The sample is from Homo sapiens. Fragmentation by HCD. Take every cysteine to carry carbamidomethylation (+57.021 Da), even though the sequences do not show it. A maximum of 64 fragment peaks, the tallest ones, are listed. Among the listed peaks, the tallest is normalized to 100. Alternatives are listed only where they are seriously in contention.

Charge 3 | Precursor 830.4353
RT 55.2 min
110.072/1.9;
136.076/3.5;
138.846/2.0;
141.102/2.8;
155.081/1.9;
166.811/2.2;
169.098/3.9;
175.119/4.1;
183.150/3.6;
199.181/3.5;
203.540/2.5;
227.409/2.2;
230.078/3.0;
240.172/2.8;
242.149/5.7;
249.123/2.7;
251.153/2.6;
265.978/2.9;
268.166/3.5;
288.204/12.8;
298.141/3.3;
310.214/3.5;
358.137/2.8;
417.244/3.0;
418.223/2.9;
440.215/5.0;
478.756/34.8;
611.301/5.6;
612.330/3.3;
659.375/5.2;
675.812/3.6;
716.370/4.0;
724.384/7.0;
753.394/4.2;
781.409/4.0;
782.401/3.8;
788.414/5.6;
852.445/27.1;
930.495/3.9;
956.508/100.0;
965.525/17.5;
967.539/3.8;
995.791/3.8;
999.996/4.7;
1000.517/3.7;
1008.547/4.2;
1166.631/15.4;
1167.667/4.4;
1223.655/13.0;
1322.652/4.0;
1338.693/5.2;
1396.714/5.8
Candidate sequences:
1. ATHGLMLGALQGDGPLPAELEELR isolated at M+1	90%
Modifications: none | Bonds covered: 14 of 23 | Stretches of unproven order: A1-M6, Q11-G12, P15-L16, P17-A18, L20-E21
Annotated peaks: y(1)+ = 175.119, y(2)+ = 288.204, y(3)+ = 417.244, y(5)+ = 659.375, y(6)+ = 788.414, y(8)+ = 956.508, y(8)++ = 478.756, y(10)+ = 1166.631, y(11)+ = 1223.655, y(11)++ = 612.330, y(12)+ = 1338.693, b(6)+ = 611.301, b(7)+ = 724.384, b(8)+ = 781.409, b(9)+ = 852.445, b(10)+ = 965.525, b(14)+ = 1322.652, y(14)-H2O++ = 753.394, y(18)-H2O++ = 930.495, b(2)-H2O+ = 155.081, internal PA-CO = 141.102, internal PA = 169.098, internal GDG = 230.078, internal LQ = 242.149, internal GPL = 268.166, internal PAE = 298.141, internal QGDG = 358.137, Imm-H = 110.072